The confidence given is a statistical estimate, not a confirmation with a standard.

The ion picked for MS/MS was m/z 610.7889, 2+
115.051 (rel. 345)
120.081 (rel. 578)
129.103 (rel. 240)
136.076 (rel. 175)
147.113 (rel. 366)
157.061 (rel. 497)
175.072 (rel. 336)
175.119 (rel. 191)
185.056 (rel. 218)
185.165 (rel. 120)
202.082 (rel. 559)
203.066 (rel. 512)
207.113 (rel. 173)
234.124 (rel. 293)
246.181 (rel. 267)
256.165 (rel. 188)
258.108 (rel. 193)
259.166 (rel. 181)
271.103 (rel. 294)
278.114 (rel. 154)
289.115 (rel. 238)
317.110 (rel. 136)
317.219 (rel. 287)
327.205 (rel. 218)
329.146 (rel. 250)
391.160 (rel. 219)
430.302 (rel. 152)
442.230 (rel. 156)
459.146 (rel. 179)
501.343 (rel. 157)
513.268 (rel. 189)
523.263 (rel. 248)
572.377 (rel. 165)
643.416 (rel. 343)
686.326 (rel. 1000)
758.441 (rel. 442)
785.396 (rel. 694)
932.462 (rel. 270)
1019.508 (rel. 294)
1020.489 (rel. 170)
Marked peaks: y1 +R (175.119) | y4 +NFS (523.263) | y5 +Y (686.326) | y6 +V (785.396) | y7 +F (932.462) | b2 +SN (202.082) | b3 +S (289.115) | b2-NH3 (185.056) | b3-H2O (271.103) | internal-YN (278.114) | imm(F) (120.081) | imm(Y) (136.076)
Ranked matches: {"SNSFVYNFSR": "99%"}
Modifications: none | Calculated monoisotopic mass: 1219.5622 Da | Error: +0.9 ppm | Share of listed intensity explained: 40% | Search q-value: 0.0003
Apparently also in the isolation window: SDNFDAAALAVK (2+, m/z 611.31): y1 (147.113) | b2 (203.066) | y2 (246.181) | b3 (317.110) | y3 (317.219) | y4 (430.302) | y5 (501.343) | y6 (572.377) | y7 (643.416) | y8 (758.441)

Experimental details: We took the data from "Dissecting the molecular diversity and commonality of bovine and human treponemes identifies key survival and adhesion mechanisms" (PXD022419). The proteins underwent trypsin digestion. Note that the instrument was Q Exactive.